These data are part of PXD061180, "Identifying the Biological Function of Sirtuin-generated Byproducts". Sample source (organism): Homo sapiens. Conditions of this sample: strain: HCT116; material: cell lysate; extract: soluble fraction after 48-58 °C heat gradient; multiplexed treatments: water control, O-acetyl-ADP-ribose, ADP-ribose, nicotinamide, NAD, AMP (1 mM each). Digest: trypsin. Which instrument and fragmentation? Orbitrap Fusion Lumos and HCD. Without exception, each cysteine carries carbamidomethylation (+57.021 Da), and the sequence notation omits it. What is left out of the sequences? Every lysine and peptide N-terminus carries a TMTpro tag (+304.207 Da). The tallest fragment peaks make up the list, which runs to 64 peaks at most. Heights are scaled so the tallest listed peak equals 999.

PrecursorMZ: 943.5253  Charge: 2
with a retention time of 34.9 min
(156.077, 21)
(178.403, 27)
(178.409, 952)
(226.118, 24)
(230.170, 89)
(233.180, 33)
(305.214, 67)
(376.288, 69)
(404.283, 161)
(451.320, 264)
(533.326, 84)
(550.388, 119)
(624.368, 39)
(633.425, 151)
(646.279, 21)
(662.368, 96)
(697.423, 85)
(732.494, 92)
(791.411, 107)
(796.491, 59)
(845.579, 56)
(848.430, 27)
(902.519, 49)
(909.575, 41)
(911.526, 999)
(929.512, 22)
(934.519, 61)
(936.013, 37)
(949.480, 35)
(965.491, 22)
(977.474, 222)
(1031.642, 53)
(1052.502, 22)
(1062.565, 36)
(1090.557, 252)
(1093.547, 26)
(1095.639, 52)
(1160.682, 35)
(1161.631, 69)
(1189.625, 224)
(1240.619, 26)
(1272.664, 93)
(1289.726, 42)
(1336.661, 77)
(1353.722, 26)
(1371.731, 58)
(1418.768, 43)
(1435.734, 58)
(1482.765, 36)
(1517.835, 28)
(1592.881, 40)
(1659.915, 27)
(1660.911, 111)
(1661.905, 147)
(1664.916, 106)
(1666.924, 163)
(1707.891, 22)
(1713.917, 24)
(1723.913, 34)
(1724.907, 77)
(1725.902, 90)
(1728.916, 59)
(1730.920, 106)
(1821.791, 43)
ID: VEEEGEIVM[Oxidation]VK (confidence 99%)
Elemental formula: C70[13C]14H142N14[15N]4O27S
Precursor error: -0.2 ppm
From protein: Rap guanine nucleotide exchange factor 2 (RAPGEF2, Q9Y4G8)
Location: 245-255
Measured neutral mass: 1885.036 Da
Fragment ions: 305.21 is tag ion, 376.29 is a1, 404.28 is b1, 451.32 is y1, 533.33 is b2, 550.39 is y2, 633.43 is y3-CH4SO, 662.37 is b3, 697.42 is y3, 732.49 is y4-CH4SO, 791.41 is b4, 796.49 is y4, 845.58 is y5-CH4SO, 848.43 is b5, 909.58 is y5, 911.53 is precursor-CH4SO 2+, 934.52 is precursor-H2O 2+, 949.48 is a6, 977.47 is b6, 1031.64 is y7-CH4SO, 1062.57 is a7, 1090.56 is b7, 1095.64 is y7, 1160.68 is y8-CH4SO, 1161.63 is a8, 1189.63 is b8, 1272.66 is b9-CH4SO, 1289.73 is y9-CH4SO, 1336.66 is b9, 1353.72 is y9, 1371.73 is b10-CH4SO, 1418.77 is y10-CH4SO, 1435.73 is b10, 1482.77 is y10